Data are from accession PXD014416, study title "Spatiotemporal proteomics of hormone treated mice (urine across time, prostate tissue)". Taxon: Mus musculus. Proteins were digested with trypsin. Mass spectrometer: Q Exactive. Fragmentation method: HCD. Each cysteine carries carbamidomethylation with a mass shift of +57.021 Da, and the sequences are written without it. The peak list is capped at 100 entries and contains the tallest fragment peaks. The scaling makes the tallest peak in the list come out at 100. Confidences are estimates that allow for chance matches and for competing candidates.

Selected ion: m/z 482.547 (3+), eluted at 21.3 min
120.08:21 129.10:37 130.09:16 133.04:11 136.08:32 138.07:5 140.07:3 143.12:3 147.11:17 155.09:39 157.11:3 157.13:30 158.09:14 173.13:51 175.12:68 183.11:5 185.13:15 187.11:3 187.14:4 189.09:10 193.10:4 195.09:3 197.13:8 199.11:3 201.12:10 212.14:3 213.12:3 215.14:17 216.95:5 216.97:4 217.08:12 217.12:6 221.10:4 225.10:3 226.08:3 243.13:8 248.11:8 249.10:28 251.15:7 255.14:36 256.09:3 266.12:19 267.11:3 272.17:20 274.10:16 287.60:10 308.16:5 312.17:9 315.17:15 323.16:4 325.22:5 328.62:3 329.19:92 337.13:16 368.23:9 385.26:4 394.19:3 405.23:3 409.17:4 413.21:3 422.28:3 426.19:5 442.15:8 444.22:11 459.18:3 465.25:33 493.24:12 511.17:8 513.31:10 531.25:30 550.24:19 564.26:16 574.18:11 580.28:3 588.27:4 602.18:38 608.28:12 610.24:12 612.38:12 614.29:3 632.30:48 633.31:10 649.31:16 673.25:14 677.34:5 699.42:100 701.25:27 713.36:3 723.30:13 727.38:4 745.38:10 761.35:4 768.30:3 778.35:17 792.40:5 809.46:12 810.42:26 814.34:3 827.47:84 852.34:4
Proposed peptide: CSHGCVLTSDGPR
ID confidence: confident, 99%
Close rivals: none
Mods: only the fixed ones
Chemical formula: C56H92N20O21S2
Calculated mass: 1444.6187 Da
Explained intensity: 31%
Bond coverage: 9 of 12
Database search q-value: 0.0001
Organism: Mus musculus
Stretches of unproven order: C1-G4
Explained peaks: 175.12: y1, 272.17: y2, 329.19: y3, 444.22: y4, 531.25: y5, 632.30: y6, 745.38: y7, 442.15: b4, 602.18: b5, 701.25: b6, 157.11: y1-H2O, 158.09: y1-NH3, 255.14: y2-NH3, 312.17: y3-NH3, 614.29: y6-H2O, 727.38: y7-H2O, 133.04: a1, 574.18: a5, 673.25: a6
Likely co-fragmented peptide: HQSVQLPR (2+, m/z 482.77): 266.12: b2, 385.26: y3, 513.31: y4, 580.28: b5, 612.38: y5, 699.42: y6, 827.47: y7